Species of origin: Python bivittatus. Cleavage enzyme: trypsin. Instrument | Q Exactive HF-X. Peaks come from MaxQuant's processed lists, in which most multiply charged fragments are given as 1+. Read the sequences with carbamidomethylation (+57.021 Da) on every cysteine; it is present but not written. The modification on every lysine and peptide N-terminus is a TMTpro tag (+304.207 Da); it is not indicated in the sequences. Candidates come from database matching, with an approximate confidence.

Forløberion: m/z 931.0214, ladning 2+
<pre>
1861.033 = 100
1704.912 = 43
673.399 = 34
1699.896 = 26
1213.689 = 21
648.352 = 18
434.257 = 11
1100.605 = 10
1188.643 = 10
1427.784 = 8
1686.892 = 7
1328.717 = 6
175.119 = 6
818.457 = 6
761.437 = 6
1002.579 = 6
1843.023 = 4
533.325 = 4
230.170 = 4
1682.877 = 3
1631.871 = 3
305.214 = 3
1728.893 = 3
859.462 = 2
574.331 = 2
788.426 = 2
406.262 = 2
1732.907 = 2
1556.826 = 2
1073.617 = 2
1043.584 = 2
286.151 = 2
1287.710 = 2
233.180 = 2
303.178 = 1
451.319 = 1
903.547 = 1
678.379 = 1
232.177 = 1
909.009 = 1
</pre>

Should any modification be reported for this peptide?
No, nothing to report.

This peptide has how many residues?
Residue count: 15.

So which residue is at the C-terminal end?
R = arginine.

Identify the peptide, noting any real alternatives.
EVDIGLAADVGTLQR [99%]

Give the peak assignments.
y1 at 175.12, y2-NH3 at 286.15, y2 at 303.18, tag ion at 305.21, a1 at 406.26, b1 at 434.26, b2 at 533.33, y5 at 574.33, b3 at 648.35, y6 at 673.40, b4 at 761.44, y7 at 788.43, b5 at 818.46, y8 at 859.46, b7 at 1002.58, y10 at 1043.58, b8 at 1073.62, y11 at 1100.61, b9 at 1188.64, y12 at 1213.69, b10 at 1287.71, y13 at 1328.72, y14 at 1427.78, p at 1861.03

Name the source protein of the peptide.
Delta(3,5)-Delta(2,4)-dienoyl-CoA isomerase, mitochondrial (ECH1, A0A9F5J3F1), residues 163 to 177.

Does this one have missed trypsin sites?
No missed cleavages.

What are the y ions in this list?
y1, y2, y5, y6, y7, y8, y10, y11, y12, y13 and y14.

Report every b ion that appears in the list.
b1, b2, b3, b4, b5, b7, b8, b9 and b10.